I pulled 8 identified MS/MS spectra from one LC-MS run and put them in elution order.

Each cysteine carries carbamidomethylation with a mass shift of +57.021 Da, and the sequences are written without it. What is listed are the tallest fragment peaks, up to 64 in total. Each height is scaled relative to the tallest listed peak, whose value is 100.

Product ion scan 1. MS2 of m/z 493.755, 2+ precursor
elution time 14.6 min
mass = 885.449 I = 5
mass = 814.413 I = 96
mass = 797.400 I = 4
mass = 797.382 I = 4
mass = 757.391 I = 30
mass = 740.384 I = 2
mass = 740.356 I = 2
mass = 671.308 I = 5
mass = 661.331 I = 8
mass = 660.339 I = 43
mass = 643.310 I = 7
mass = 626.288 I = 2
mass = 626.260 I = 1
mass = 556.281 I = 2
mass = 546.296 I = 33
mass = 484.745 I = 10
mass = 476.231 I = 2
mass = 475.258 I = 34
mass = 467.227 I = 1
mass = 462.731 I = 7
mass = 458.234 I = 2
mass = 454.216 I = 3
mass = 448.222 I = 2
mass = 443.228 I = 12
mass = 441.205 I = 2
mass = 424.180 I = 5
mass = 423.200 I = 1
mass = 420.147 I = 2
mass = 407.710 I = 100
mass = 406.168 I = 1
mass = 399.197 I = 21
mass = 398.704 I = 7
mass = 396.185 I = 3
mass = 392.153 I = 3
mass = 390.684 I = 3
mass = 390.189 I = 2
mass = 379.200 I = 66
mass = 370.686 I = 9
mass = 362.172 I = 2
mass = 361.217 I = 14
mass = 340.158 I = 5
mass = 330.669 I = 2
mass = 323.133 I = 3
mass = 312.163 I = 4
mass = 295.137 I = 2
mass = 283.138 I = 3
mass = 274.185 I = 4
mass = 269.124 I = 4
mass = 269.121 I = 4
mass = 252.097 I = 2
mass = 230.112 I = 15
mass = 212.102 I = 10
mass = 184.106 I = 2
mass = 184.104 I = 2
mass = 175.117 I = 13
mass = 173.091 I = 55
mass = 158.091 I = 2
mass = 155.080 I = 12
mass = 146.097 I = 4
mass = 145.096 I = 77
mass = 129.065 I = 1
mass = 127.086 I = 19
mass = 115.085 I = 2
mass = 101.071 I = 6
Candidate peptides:
1) TAGPNANSVR (0.99)
Stretches of unproven order: none
Peaks accounted for: y1 +R = 175.12 | y2 +V = 274.19 | y3 +S = 361.22 | y4 +N = 475.26 | y5 +A = 546.30 | y6 +N = 660.34 | y6^2 = 330.67 | y7 +P = 757.39 | y7^2 = 379.20 | y8 +G = 814.41 | y8^2 = 407.71 | y9 +A = 885.45 | y9^2 = 443.23 | b2 +TA = 173.09 | b3 +G = 230.11 | b5 +PN = 441.21 | b7 +AN = 626.29 | y1-NH3 = 158.09 | y4-NH3 = 458.23 | y6-NH3 = 643.31 | y7-NH3^2 = 370.69 | y8-NH3 = 797.38 | y8-H2O^2 = 398.70 | y8-NH3^2 = 399.20 | b2-H2O = 155.08 | b3-H2O = 212.10 | b5-H2O = 423.20 | b5-NH3 = 424.18 | a2 = 145.10 | precursor-H2O^2 = 484.75 | internal AG-CO = 101.07 | internal AG = 129.07 | internal GPN = 269.12 | internal PNA = 283.14 | internal AGPN = 340.16 | a2 13C = 146.10 | y6 13C = 661.33

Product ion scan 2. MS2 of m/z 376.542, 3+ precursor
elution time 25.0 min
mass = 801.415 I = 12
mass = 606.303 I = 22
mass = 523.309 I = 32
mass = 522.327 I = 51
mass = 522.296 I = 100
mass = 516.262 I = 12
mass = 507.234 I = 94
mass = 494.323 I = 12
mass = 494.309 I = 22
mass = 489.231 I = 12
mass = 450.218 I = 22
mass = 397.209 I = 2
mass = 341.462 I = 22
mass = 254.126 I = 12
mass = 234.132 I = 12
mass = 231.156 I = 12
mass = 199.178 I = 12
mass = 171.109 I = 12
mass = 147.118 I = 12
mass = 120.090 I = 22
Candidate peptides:
1) KFVFVGSESK (0.90)
Stretches of unproven order: K1-F4, S7-S9
Peaks accounted for: y1 +K = 147.12 | y4 +SES = 450.22 | y5 +G = 507.23 | y5^2 = 254.13 | y6 +V = 606.30 | b4 = 522.30 | y5-H2O = 489.23 | a4 = 494.31

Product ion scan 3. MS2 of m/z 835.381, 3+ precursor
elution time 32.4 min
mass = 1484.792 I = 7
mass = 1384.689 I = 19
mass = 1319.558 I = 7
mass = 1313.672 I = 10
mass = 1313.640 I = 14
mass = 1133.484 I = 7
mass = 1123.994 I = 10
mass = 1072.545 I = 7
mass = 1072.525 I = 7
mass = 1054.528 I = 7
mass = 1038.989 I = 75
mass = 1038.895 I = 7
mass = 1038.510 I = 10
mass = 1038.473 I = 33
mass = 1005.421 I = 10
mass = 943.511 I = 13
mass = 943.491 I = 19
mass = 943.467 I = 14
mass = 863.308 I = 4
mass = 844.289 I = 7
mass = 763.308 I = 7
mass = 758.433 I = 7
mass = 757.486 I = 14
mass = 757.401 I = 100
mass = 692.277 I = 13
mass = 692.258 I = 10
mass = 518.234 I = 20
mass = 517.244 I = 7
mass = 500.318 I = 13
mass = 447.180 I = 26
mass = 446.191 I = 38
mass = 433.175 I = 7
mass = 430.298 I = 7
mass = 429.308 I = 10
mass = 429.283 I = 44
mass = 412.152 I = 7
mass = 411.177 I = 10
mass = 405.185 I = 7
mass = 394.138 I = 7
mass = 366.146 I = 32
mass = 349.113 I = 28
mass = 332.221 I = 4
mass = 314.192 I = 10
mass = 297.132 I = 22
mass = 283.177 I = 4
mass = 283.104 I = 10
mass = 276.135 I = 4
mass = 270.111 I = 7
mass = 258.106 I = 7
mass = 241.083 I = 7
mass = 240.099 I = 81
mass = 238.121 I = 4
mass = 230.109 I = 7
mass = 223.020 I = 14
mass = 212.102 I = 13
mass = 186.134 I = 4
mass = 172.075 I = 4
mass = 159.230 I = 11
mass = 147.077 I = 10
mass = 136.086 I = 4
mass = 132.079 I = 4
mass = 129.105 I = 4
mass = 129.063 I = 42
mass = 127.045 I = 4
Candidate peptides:
1) EQGNPGDYCVANQQWPCAPGKK (0.90)
Stretches of unproven order: E1-Q2, G3-N4, P5-V10, N12-Q14, P16-C17, G20-K22
Peaks accounted for: y3 +GKK = 332.22 | y4 +P = 429.28 | y5 +A = 500.32 | y7 +PC = 757.40 | y8 +W = 943.49 | y11 +NQQ = 1313.64 | y12 +A = 1384.69 | y18^2 = 1038.47 | y20^2 +GN = 1123.99 | b2 +EQ = 258.11 | y1-H2O = 129.11 | y9-NH3 = 1054.53 | b2-H2O = 240.10 | b2-NH3 = 241.08 | b4-NH3 = 412.15 | b8-NH3 = 844.29 | a2 = 230.11 | internal PGD = 270.11 | internal PGK = 283.18 | internal PGDY = 433.18 | internal PGDYCV = 692.28 | y18^2 13C = 1038.99

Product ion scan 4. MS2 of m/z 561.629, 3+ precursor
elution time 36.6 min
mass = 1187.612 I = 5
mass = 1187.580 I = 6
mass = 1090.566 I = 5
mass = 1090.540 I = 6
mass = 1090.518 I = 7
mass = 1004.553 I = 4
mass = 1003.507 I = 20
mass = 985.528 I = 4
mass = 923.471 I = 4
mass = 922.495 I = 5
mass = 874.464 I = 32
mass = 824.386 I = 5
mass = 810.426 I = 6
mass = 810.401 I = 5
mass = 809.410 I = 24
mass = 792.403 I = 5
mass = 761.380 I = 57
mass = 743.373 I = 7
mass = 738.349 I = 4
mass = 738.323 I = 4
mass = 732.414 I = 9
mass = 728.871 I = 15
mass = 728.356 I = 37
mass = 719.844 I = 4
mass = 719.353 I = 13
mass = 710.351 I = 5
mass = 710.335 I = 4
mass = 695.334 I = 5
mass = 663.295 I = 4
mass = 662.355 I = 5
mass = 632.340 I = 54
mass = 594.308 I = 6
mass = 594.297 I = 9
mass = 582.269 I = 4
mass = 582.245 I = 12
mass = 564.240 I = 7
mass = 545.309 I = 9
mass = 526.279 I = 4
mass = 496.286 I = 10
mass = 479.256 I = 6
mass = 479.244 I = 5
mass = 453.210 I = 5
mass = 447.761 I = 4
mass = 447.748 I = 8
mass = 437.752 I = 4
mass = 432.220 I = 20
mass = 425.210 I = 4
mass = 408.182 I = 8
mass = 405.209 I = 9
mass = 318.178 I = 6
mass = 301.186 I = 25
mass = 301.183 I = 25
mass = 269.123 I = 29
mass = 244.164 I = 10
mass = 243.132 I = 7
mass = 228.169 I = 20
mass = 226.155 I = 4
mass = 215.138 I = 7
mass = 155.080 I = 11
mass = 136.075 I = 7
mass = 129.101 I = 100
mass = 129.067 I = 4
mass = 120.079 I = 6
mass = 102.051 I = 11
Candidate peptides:
1) VKPGNPSELESLMGPK (0.99)
Stretches of unproven order: P3-N5, L12-M13, P15-K16
Peaks accounted for: y2 +PK = 244.16 | y3 +G = 301.19 | y5 +LM = 545.31 | y6 +S = 632.34 | y7 +E = 761.38 | y8 +L = 874.46 | y9 +E = 1003.51 | y10 +S = 1090.54 | y11 +P = 1187.58 | y11^2 = 594.30 | y14^2 +PGN = 728.36 | y15^2 +K = 792.40 | b2 +VK = 228.17 | b5 +PGN = 496.29 | b8 +PSE = 809.41 | b8^2 = 405.21 | b9 +L = 922.50 | y1-H2O = 129.10 | y2-H2O = 226.16 | y7-H2O = 743.37 | y14-H2O^2 = 719.35 | y14-NH3^2 = 719.84 | b5-NH3 = 479.26 | b7-H2O = 662.36 | internal PG = 155.08 | internal EL-CO = 215.14 | internal EL = 243.13 | internal PGN = 269.12 | internal PGNPS = 453.21 | internal PGNPSE = 582.25 | b8 13C = 810.40 | b8 13C = 810.43

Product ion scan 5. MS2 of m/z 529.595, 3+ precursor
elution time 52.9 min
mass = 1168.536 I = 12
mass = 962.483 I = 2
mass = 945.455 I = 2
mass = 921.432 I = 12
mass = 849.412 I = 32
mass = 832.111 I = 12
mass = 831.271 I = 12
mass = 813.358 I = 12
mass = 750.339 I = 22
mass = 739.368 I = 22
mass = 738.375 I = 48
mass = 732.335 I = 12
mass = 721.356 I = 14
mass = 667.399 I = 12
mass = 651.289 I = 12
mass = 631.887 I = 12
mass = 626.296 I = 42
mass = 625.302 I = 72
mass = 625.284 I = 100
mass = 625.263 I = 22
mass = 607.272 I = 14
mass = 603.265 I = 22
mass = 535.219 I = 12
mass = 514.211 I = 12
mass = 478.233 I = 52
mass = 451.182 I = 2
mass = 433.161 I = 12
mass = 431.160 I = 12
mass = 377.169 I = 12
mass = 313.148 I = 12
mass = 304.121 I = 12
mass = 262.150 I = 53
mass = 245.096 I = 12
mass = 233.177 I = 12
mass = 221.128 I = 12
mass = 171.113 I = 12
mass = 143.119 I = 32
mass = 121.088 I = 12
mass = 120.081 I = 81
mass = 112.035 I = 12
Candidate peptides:
1) GLFTSDEVLFTDSR (0.99)
Stretches of unproven order: G1-L2, F3-T4, S5-E7, S13-R14
Peaks accounted for: y2 +SR = 262.15 | y3 +D = 377.17 | y4 +T = 478.23 | y5 +F = 625.30 | y5^2 = 313.15 | y6 +L = 738.38 | y10 = 1168.54 | b2 +GL = 171.11 | b7 = 750.34 | b8 +V = 849.41 | b9 +L = 962.48 | y5-H2O = 607.27 | y6-NH3 = 721.36 | y11-H2O^2 = 626.30 | b6-H2O = 603.27 | b7-H2O = 732.34 | a2 = 143.12 | internal TSDE = 433.16 | internal FTSD = 451.18 | F immonium = 120.08 | y6 13C = 739.37

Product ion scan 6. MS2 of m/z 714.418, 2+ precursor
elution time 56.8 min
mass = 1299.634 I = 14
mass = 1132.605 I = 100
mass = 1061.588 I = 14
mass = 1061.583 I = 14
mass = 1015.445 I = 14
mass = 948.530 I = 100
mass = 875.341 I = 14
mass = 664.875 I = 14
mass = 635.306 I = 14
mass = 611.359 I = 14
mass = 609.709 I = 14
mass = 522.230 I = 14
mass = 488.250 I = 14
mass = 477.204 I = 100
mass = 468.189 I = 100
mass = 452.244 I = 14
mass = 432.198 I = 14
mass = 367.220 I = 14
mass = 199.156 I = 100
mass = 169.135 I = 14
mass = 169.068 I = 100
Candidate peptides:
1) VPVAISLLISACGK (0.90)
Stretches of unproven order: P2-V3, S6-L8, S10-K14
Peaks accounted for: y5 = 522.23 | y6 +I = 635.31 | y9 +SLL = 948.53 | y10 +I = 1061.59 | y11 +A = 1132.61 | y13^2 +PV = 664.88 | b4 = 367.22 | a2 = 169.14

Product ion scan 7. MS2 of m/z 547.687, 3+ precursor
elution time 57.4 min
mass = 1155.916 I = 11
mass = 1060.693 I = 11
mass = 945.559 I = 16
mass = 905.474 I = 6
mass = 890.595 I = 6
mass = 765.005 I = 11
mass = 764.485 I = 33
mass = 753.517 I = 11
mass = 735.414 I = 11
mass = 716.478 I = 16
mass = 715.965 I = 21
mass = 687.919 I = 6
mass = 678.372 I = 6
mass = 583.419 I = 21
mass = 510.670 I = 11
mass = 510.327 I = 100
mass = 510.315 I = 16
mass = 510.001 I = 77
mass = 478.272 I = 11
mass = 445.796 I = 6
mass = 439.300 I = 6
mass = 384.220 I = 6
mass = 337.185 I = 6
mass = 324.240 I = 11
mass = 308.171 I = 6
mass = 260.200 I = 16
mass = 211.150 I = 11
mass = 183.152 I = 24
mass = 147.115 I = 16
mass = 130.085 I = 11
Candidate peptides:
1) LPGSLLGLHGIPILLK (0.99)
Stretches of unproven order: G3-L6, G7-L8, P12-L14
Peaks accounted for: y1 +K = 147.12 | y2 +L = 260.20 | y5 +PIL = 583.42 | y7 +GI = 753.52 | y8 +H = 890.60 | y8^2 = 445.80 | y10 +GL = 1060.69 | y14^2 = 715.97 | y15^2 +P = 764.49 | y15^3 = 510.00 | b2 +LP = 211.15 | b10 = 945.56 | y1-NH3 = 130.09 | b4-H2O = 337.19 | a2 = 183.15 | internal GLH = 308.17 | y15^3 13C = 510.33 | y15^3 13C2 = 510.67 | y14^2 13C = 716.48

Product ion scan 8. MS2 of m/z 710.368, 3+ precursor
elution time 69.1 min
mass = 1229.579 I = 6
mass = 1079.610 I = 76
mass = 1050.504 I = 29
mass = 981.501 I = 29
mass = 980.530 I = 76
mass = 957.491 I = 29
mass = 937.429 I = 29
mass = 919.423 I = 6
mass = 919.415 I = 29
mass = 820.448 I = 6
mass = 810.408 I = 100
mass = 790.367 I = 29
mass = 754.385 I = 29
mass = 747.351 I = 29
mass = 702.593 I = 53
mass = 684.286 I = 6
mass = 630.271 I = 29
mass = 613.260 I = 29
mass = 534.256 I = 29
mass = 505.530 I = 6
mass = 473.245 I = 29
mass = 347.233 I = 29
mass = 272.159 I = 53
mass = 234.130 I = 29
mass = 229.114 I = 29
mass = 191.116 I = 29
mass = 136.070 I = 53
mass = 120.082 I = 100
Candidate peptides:
1) AFANTGVEFIVGLGNEYLSK (0.90)
Stretches of unproven order: A1-E8, G12-L13, G14-Y17, L18-K20
Peaks accounted for: y3 +LSK = 347.23 | y7 = 810.41 | y9 +GL = 980.53 | y10 +V = 1079.61 | b8 = 790.37 | b9 +F = 937.43 | b10 +I = 1050.50 | b9-H2O = 919.42 | a2 = 191.12 | F immonium = 120.08

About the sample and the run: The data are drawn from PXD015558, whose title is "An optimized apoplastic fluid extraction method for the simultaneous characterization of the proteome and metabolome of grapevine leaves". The sample originates from Vitis vinifera. The study optimises a vacuum-infiltration-centrifugation method to extract apoplastic fluid from grapevine leaves for simultaneous proteome and metabolome profiling. Two cultivars, Trincadeira and Regent, were sampled from clonal plants. Proteins were fractionated by 1D gel and digested in-gel. Sample conditions: material: leaf apoplastic fluid; extract: apoplastic proteins, methanol/ammonium acetate precipitated, in-gel trypsin digest. Proteolysis: trypsin. What were the spectra measured on? TripleTOF 6600.